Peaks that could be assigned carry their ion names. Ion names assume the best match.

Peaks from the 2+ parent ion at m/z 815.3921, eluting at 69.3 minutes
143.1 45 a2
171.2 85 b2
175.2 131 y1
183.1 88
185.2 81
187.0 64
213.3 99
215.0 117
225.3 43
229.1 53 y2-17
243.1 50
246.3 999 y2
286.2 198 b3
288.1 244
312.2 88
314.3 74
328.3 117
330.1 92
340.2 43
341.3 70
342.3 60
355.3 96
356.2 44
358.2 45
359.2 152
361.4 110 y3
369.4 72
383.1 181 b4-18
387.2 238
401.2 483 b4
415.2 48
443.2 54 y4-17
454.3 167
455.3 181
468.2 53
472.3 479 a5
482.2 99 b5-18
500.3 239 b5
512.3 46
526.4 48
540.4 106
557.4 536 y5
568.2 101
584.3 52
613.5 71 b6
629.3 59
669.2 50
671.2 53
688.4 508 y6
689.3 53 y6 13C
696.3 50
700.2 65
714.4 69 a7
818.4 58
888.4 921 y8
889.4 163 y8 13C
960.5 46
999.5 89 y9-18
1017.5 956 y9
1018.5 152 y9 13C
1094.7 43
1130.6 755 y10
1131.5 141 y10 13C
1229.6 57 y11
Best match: LGDDVLEAEMPVDAR
Confidence: 99%
Not ruled out: none
Modified residues: none | Precursor mass error: -1.2 ppm | Share of listed intensity explained: 70% | Order not shown by the fragments: L1-G2, A8-E9, P11-V12

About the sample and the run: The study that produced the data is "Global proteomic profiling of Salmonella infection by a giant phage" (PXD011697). Proteins were cut into peptides with trypsin. Acquired on Orbitrap Fusion Lumos. Expect fragment mass errors of up to 0.5 m/z.